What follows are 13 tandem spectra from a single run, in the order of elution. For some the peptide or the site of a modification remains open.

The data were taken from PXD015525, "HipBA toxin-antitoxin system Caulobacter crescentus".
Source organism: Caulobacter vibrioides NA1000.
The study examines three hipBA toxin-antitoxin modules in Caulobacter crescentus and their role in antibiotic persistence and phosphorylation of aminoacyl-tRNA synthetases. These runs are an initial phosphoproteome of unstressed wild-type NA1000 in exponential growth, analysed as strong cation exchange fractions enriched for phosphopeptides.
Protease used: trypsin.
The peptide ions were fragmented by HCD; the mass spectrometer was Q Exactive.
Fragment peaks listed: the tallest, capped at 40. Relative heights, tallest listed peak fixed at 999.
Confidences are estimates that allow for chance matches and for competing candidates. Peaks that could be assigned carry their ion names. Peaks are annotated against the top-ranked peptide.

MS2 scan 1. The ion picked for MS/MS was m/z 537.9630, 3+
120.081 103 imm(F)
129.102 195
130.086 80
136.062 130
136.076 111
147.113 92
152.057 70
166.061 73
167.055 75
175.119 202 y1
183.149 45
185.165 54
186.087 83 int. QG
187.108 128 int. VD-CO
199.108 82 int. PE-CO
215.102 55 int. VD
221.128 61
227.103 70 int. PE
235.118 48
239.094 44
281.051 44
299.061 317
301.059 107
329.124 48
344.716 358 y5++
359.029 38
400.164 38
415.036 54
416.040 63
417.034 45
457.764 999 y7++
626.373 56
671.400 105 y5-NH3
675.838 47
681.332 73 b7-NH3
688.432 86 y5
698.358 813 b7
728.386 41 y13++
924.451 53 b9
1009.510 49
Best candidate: RAAQGVDPEPFLRR - strong, 90%
Modified residues: none
Species: Caulobacter vibrioides

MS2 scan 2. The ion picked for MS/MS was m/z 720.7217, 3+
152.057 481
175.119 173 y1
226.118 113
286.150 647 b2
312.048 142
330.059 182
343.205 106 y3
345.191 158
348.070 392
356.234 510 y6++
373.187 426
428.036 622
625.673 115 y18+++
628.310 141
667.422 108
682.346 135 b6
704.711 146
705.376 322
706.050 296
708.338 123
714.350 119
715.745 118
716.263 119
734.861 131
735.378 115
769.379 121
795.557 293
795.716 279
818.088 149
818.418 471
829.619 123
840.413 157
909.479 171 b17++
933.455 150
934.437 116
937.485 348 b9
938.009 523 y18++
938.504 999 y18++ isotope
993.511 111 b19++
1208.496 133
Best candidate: [Acetyl]-SRPPTTPSAPQTADLVRPAR - strong, 90%
Modified residues: acetylation on the N-terminus
Species: Caulobacter vibrioides

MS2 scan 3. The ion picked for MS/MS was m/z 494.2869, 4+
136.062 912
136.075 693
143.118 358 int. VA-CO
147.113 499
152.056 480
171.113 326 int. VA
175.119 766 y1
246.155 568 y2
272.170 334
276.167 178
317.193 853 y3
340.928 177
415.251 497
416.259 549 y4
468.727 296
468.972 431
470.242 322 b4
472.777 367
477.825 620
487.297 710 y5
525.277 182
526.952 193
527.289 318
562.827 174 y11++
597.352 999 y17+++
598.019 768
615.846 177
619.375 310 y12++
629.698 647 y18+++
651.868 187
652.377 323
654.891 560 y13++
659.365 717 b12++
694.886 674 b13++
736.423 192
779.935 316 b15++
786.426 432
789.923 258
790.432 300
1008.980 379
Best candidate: SPERPVALVRPDAVAVAAR - very strong, 99%
Modified residues: none
Species: Caulobacter vibrioides

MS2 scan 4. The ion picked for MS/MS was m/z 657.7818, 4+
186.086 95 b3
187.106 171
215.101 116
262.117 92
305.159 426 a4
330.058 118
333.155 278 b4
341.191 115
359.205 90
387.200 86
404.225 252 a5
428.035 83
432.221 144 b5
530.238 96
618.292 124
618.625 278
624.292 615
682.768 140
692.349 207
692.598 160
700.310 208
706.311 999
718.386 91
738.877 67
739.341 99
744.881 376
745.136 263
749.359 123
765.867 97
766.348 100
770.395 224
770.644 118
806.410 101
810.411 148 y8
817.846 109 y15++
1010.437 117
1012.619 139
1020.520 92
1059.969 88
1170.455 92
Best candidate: AGGFVPGGAS[Phospho]LHNCMSDHGPDVASHK - weak, 40% or AGGFVPGGASLHNCMS[Phospho]DHGPDVASHK - very weak, 20%

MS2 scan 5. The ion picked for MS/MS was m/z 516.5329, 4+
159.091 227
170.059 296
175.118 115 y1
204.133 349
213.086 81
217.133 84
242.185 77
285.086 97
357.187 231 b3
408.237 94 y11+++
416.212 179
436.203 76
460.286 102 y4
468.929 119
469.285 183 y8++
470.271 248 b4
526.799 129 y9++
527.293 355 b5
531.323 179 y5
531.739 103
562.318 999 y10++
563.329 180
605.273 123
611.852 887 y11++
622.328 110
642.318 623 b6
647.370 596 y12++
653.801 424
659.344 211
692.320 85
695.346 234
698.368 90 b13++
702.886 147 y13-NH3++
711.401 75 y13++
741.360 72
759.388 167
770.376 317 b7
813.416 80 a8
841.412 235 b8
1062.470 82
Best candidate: RAELGDQAVADRLHAATLR - very strong, 99%
Modified residues: none
Species: Caulobacter vibrioides

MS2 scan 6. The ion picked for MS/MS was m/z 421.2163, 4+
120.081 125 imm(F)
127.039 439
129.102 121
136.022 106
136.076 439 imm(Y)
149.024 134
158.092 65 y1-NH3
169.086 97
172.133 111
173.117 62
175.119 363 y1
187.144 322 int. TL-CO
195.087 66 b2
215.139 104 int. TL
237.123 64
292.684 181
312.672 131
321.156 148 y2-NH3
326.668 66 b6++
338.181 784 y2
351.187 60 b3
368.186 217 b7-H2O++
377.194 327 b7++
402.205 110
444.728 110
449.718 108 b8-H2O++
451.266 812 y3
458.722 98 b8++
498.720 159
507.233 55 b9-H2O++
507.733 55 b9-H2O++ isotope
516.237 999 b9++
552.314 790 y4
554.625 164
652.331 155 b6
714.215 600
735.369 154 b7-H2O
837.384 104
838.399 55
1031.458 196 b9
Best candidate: GHRGPFTYDVTLYR - very strong, 99%
Modified residues: none
Species: Caulobacter vibrioides

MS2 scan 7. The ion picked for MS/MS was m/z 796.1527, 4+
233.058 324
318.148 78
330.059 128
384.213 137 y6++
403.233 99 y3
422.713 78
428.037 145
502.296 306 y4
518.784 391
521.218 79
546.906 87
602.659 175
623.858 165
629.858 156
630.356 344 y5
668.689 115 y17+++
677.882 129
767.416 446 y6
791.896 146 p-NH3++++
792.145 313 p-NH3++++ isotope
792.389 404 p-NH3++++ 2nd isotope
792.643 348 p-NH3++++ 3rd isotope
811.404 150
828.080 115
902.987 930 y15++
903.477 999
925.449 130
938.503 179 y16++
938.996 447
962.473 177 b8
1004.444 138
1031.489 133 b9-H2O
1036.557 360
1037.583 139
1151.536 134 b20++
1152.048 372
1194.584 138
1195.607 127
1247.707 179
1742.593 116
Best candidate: LVDRMEAFSEQAPTMREPVNIHQVLDR - strong, 90%
Modified residues: none
Species: Caulobacter vibrioides

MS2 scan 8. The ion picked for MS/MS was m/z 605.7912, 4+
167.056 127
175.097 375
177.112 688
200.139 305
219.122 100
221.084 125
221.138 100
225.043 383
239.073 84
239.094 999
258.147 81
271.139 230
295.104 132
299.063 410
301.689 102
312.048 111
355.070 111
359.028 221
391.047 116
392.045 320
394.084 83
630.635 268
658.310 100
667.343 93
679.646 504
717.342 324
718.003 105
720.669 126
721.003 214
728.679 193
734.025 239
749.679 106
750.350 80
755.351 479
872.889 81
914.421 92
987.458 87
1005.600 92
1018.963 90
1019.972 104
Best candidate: unidentified

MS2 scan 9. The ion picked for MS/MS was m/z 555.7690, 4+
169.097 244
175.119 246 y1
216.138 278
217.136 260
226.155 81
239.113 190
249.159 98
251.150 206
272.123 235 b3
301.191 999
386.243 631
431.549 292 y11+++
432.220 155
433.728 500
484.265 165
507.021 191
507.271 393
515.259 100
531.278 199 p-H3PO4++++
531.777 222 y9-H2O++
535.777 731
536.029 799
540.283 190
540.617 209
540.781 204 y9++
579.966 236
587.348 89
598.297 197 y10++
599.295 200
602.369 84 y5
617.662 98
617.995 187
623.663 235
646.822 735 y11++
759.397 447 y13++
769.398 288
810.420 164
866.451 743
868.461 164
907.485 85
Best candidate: DGVLHT[Phospho]PKPDCFLDGITRR - strong, 85%
Modified residues: phosphorylation on T6
Species: Caulobacter vibrioides

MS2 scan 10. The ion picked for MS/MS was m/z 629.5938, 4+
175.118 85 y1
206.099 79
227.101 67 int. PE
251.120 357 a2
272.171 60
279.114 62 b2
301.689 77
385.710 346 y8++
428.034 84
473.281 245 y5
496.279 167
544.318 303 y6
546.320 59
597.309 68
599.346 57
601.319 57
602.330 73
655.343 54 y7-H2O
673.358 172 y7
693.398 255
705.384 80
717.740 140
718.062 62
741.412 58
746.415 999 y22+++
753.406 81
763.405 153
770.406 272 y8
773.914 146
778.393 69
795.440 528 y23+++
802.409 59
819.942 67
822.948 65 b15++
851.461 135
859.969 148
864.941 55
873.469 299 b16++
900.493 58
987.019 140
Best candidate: MFSGIIERVGRVEAVTPEAGGALR - strong, 90%
Modified residues: none
Species: Caulobacter vibrioides

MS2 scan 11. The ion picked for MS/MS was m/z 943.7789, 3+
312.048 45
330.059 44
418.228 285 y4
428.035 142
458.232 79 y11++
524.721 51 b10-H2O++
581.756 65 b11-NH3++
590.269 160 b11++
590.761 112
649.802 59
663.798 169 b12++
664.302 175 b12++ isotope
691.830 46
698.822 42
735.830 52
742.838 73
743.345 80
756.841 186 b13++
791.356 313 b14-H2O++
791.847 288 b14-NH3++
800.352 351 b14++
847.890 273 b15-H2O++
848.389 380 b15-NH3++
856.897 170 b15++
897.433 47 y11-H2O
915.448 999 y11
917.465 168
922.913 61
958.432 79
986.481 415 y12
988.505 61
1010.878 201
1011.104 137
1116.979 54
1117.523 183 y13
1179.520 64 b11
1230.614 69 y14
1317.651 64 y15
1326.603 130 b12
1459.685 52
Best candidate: NNAGGHYNHTLFWSLMAPSGAGGAPSSK - strong, 90%
Modified residues: none
Species: Caulobacter vibrioides

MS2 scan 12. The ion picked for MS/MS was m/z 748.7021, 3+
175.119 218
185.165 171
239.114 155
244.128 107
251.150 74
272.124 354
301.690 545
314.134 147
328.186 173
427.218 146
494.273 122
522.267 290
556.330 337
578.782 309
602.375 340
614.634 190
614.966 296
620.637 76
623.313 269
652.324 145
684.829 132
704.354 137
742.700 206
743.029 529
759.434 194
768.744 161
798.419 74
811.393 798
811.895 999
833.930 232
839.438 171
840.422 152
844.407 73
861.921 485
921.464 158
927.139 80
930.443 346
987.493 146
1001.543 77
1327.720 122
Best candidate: no confident match

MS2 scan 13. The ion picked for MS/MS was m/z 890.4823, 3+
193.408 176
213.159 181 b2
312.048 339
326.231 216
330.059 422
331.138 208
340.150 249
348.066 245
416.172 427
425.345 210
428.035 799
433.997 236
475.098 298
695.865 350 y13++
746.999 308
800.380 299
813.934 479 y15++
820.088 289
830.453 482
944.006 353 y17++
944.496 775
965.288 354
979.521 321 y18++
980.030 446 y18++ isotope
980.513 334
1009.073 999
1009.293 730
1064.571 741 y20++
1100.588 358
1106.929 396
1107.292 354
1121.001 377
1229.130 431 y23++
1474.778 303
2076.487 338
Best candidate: LVEEAGLAFLHVFPYSARPGTPAAR - strong, 90%
Modified residues: none
Species: Caulobacter vibrioides